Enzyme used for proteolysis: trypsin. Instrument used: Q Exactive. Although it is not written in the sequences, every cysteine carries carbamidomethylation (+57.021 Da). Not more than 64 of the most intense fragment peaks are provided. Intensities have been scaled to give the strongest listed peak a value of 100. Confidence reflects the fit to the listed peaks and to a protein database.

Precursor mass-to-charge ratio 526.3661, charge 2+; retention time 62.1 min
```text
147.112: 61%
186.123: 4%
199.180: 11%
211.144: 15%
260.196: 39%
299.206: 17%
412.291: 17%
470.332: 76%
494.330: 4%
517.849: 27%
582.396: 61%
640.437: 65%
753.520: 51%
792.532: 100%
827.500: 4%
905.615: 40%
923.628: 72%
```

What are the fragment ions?
147.11: y1+, 186.12: b2+, 211.14: internal LP, 260.20: y2+, 299.21: b3+, 412.29: b4+, 470.33: y4+, 517.85: prec-NH3++, 582.40: b6+, 640.44: y6+, 753.52: y7+, 792.53: b8+, 905.62: b9+, 923.63: y9+

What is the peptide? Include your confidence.
KGILGLPLIK (99%)

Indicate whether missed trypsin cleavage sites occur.
Yes: after K1 (1 in all).

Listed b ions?
b2, b3, b4, b6, b8 and b9.

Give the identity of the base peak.
At m/z 792.532 the ion is b8+, which denotes the first 8 residues (KGILGLPL), charge 1+.

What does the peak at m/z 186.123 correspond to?
m/z 186.123 represents b2+, namely the first 2 residues (KG), charge 1+.